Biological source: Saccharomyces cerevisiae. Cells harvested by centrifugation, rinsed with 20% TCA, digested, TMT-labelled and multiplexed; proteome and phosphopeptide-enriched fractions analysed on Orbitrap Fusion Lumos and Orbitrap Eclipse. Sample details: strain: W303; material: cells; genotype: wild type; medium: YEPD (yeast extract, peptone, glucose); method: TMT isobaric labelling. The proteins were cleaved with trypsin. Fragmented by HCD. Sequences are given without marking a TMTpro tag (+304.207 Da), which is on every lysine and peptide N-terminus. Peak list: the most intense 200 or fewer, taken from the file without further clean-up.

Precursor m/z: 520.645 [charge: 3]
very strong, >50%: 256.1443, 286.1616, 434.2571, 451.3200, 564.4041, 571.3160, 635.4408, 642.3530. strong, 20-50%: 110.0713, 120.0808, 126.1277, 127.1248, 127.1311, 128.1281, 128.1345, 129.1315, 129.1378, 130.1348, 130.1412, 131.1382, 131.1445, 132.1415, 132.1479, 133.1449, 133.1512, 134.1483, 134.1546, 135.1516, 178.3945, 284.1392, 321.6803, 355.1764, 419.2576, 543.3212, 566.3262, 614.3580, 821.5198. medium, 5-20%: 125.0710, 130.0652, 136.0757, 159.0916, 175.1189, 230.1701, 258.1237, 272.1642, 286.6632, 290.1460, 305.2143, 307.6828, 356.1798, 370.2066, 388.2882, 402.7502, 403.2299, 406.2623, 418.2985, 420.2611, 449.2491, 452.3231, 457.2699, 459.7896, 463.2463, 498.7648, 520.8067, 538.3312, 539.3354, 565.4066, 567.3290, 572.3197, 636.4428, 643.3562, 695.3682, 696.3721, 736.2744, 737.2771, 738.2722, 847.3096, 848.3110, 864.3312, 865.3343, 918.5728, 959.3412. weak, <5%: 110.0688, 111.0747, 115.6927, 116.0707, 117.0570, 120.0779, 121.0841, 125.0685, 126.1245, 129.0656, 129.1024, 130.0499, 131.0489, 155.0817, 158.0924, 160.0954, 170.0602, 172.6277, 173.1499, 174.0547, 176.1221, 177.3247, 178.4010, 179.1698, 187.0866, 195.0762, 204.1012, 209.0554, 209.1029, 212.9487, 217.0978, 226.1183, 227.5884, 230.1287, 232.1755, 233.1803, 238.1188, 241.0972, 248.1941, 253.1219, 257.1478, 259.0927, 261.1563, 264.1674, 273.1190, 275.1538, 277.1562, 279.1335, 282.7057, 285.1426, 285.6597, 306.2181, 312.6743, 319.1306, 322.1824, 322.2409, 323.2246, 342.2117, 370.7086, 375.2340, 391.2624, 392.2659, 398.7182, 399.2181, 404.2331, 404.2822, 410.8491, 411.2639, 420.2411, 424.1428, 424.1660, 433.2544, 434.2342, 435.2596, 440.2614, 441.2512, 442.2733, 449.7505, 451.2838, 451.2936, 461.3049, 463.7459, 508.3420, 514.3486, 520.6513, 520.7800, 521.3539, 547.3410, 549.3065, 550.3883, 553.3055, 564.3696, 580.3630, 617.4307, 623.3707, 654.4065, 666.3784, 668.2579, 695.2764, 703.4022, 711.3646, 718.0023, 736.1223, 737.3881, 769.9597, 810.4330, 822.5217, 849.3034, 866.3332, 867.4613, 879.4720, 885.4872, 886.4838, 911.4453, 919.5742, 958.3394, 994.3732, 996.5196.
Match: EHAPWALK (secure, 99%)
Modified residues: only the fixed ones | Calculated monoisotopic mass: 1558.9117 Da | Intensity explained: 71% | Bonds covered: 7 of 7 | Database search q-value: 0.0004 | Protein's organism: Saccharomyces cerevisiae | Observed mass: 1558.913 Da
Matched peaks: 635.4408 y3 | 451.3200 y1 | 571.3160 b2 | 642.3530 b3 | 564.4041 y2 | 286.1616 b2(2+) | 434.2571 b1 | 256.1443 int(PW-28) | 284.1392 int(PW) | 130.1412 tag reporter | 321.6803 b3(2+) | 133.1449 tag reporter | 128.1281 tag reporter | 821.5198 y4 | 128.1345 tag reporter | 130.1348 tag reporter | 129.1378 tag reporter | 543.3212 a2 | 127.1248 tag reporter | 614.3580 a3 | 126.1277 tag reporter | 134.1483 tag reporter | 131.1445 tag reporter | 355.1764 int(APW) | 131.1382 tag reporter | 132.1415 tag reporter | 129.1315 tag reporter | 133.1512 tag reporter | 110.0713 H immonium | 132.1479 tag reporter | 135.1516 tag reporter | 127.1311 tag reporter | 134.1546 tag reporter | 305.2143 cleaved tag | 918.5728 y5 | 159.0916 W immonium | 370.2066 b4(2+) | 498.7648 b6(2+) | 459.7896 y5(2+) | 452.3231 y1 M+1 | 463.2463 b5(2+) | 636.4428 y3 M+1 | 406.2623 a1 | 565.4066 y2 M+1 | 572.3197 b2 M+1 | 286.6632 b2(2+) M+1 | 643.3562 b3 M+1 | 402.7502 y4-17(2+) | 356.1798 int(APW) M+1 | 258.1237 int(WA) | 230.1287 int(WA-28) | 996.5196 b6 | 553.3055 b2-18 | 282.7057 y2(2+) | 463.7459 b5(2+) M+1 | 822.5217 y4 M+1 | 277.1562 b2-18(2+) | 257.1478 int(PW-28) M+1 | 411.2639 y4(2+) | 285.1426 int(PW) M+1 | 617.4307 y3-18 | 435.2596 b1 M+1 | 209.1029 int(HA) | 306.2181 cleaved tag M+1 | 919.5742 y5 M+1 | 312.6743 b3-18(2+) | 160.0954 W immonium M+1 | 370.7086 b4(2+) M+1 | 322.1824 b3(2+) M+1 | 126.1245 tag reporter | 111.0747 H immonium M+1